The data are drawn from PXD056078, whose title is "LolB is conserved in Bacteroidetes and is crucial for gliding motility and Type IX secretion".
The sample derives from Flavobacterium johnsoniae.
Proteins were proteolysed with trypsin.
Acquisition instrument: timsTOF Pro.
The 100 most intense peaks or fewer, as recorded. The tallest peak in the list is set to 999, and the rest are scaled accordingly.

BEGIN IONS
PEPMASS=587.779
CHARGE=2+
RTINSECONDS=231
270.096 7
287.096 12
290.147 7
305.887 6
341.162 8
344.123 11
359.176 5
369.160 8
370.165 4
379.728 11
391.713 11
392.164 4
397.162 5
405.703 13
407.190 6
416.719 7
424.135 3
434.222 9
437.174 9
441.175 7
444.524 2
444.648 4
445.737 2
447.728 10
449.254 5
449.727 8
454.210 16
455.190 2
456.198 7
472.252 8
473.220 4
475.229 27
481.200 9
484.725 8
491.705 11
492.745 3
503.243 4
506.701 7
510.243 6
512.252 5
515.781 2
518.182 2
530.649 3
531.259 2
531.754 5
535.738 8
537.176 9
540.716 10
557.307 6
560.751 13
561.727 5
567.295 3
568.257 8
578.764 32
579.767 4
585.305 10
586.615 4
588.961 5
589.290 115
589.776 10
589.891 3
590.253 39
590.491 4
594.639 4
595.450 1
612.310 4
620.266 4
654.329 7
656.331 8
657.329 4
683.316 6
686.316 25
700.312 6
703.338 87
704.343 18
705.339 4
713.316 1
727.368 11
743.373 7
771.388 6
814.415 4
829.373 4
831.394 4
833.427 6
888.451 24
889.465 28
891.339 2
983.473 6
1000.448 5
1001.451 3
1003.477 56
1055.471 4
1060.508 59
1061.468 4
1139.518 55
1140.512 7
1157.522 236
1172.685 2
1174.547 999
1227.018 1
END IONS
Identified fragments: 287.096 is b3; 290.147 is y2; 344.123 is b4; 454.210 is b5-H2O; 455.190 is b5-NH3; 475.229 is y4; 557.307 is a6; 567.295 is b6-H2O; 578.764 is prec-H2O 2+; 585.305 is b6; 590.253 is y5; 686.316 is y6-NH3; 703.338 is y6; 704.343 is y6 M+1; 814.415 is y7-NH3; 888.451 is y8; 1000.448 is b10; 1001.451 is b10 M+1; 1003.477 is y9; 1060.508 is y10; 1174.547 is prec
Peptide call: NGDGKIDANDR (99%)
PTMs: none | Formula: C45H75N17O20 | Theoretical neutral mass: 1173.5374 Da | Explained intensity: 63% | Bond coverage: 9 of 10 | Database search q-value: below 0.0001 | Protein match: SusC-like TonB-dependent receptor (Fjoh_1405, A5FK31) | Location: 825-835 | Observed mass: 1173.543 Da